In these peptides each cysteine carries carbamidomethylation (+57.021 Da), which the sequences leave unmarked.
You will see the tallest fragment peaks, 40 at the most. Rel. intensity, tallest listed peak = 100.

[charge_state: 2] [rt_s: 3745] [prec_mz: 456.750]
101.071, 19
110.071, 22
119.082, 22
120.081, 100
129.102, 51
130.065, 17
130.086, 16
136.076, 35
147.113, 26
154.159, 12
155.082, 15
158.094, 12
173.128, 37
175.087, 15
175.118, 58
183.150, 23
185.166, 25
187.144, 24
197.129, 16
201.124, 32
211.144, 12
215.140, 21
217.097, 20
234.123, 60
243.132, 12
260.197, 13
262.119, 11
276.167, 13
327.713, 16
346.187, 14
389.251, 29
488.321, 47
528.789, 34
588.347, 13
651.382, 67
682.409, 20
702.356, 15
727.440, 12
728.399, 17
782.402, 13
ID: NFYVLTR, very strong
Bonds covered: 5 of 6
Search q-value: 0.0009
Protein match: Membrane-bound lytic murein transglycosylase B (mltB, Q1LQF8)
Stretches of unproven order: N1-F2
Assigned peaks: {"imm(F)": 120.08, "imm(Y)": 136.08, "y1-NH3": 158.09, "y1": 175.12, "internal LT-CO": 187.14, "internal LT-H2O": 197.13, "internal LT": 215.14, "a2": 234.12, "b2": 262.12, "y2": 276.17, "y3": 389.25, "y4": 488.32, "y5": 651.38}

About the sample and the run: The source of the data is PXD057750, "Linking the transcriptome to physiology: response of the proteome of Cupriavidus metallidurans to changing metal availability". Sample organism: Cupriavidus metallidurans CH34. Conditions of this sample: medium: Tris-buffered mineral salt medium with sodium gluconate. The digest was prepared with trypsin. Acquired on Orbitrap Exploris 480 with HCD.